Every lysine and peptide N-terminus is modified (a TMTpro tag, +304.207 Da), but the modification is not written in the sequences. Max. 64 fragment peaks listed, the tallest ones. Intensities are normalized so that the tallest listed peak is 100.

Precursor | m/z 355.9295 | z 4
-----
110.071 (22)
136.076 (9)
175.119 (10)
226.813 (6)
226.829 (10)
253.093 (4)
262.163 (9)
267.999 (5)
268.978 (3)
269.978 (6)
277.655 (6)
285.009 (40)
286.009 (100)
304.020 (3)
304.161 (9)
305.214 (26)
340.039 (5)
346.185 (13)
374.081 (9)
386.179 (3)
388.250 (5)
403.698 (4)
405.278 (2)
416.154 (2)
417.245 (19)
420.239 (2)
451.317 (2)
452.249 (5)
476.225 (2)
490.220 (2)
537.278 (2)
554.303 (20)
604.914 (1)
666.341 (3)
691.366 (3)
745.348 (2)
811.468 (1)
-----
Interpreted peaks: y1 +R = 175.119, y2 +E = 304.161, y3 +L = 417.245, y4 +H = 554.303, y4++ = 277.655, y5 +H = 691.366, y5++ = 346.185, y6++ +D = 403.698, b1 +M[+15.9949] = 452.249, y4-NH3 = 537.278, y7-H2O++ = 476.225, b3-CH4SO = 666.341, YDH internal = 416.154, immonium H = 110.071, immonium Y = 136.076, cleaved tag = 305.214
Potential peptides:
#1 M[+15.9949]YDHHLER	high, 99%
Modified residues: oxidation on M1
Formula: C55[13C]7H94N16[15N]2O18S
Mass error: -0.1 ppm
Share of listed intensity explained: 41%
Backbone bonds with an ion: 7 of 7
Protein match: Octaprenyl diphosphate synthase (ispB, Q6MQB9)
Precursor neutral mass: 1419.689 Da

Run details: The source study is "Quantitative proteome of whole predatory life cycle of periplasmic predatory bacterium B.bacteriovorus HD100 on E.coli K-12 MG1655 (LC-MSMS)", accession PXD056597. The sample originates from Bdellovibrio bacteriovorus HD100. Sample details: strain: HD100 and K-12 MG1655; material: cell pellet; genotype: wild type; medium: Ca/HEPES buffer. The protease used was trypsin. The instrument in this experiment was Orbitrap Fusion Lumos.